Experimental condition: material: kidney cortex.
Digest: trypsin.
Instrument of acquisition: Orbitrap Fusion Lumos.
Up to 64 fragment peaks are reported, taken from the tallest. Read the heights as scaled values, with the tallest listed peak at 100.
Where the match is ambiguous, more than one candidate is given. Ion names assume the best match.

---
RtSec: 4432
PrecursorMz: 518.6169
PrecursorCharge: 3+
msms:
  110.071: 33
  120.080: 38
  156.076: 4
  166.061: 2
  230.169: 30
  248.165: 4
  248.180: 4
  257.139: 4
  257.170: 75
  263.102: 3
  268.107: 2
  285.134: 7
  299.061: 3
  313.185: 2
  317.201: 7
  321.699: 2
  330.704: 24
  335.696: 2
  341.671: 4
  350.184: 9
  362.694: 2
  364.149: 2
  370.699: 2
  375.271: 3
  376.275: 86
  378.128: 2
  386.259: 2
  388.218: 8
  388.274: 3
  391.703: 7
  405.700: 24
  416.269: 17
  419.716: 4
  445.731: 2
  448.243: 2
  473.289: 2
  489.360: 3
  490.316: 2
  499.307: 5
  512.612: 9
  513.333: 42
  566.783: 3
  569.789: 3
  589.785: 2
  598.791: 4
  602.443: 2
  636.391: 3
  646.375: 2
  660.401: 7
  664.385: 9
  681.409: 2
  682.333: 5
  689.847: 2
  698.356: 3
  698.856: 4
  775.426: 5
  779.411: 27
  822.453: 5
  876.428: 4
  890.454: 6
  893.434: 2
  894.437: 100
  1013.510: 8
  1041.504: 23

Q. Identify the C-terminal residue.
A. Lysine (K).

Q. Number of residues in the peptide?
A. 9 residues in total.

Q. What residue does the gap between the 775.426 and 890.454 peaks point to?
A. The gap amounts to 115.028; the matching residue is aspartate (D) at residue mass 115.027.

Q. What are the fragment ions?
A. 110.071 [H immonium], 120.080 [F immonium], 230.169 [whole tag], 257.139 [int. FH-CO], 257.170 [y2++], 263.102 [int. FD], 285.134 [int. FH], 317.201 [b1], 330.704 [y3++], 364.149 [int. TFD], 376.275 [y1], 378.128 [int. FDD], 388.218 [y4++], 388.274 [a2], 416.269 [b2], 445.731 [y5++], 499.307 [b3-H2O], 512.612 [precursor-H2O+++], 513.333 [y2], 569.789 [y7++], 589.785 [b8++], 636.391 [a4], 646.375 [b4-H2O], 660.401 [y3], 664.385 [b4], 775.426 [y4], 779.411 [b5], 876.428 [b6-H2O], 890.454 [y5], 894.437 [b6], 1013.510 [a7], 1041.504 [b7]

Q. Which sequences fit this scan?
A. (tmt)-SVTFDDFHK(tmt) - 0.99

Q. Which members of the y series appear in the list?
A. y1, y2, y3, y4, y5 and y7.

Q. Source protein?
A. Major vault protein (MVP, A0ABI7ZBV4), residues 585 to 593; number of other genes with the same peptide: 1.